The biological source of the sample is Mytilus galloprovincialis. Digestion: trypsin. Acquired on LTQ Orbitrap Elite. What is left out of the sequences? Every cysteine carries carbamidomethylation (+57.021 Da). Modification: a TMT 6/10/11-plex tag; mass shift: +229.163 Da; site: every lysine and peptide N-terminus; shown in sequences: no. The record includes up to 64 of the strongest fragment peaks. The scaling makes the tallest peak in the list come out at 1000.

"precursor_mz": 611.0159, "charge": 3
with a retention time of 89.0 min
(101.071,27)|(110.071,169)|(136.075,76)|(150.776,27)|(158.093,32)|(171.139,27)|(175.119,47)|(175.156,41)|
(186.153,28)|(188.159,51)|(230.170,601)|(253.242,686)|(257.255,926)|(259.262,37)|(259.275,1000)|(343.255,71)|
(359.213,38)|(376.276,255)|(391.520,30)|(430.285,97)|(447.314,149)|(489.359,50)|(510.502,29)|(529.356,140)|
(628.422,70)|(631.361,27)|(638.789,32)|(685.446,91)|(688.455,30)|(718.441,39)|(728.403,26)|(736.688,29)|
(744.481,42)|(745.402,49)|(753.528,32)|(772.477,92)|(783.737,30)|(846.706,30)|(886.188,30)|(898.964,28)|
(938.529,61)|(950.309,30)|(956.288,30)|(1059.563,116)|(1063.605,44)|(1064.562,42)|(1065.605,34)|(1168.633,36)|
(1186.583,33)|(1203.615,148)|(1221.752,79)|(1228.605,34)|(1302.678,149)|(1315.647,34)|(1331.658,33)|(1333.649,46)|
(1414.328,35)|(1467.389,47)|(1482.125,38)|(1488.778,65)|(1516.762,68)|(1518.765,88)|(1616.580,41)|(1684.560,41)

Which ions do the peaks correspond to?
376.276 [y1 +K], 447.314 [y2 +A], 718.441 [y4 +DR], 1059.563 [y7 +PED], 1203.615 [y9 +GS], 1302.678 [y10 +V], 1488.778 [y12 +SV], 343.255 [b1 +L], 430.285 [b2 +S], 529.356 [b3 +V], 628.422 [b4 +V], 685.446 [b5 +G], 772.477 [b6 +S], 1186.583 [y9-NH3], 744.481 [a6], 230.170 [cleaved tag]

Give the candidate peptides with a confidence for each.
LSVVGSPEDDRAK, probability 0.98

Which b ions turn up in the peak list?
b1, b2, b3, b4, b5 and b6.

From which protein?
STE20-like kinase (MGAL_10B065022, A0A8B6CCH4), residues 1121 to 1133.

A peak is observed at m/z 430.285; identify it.
Peak at m/z 430.285, assigned b2: the first 2 residues (LS), charge 1+.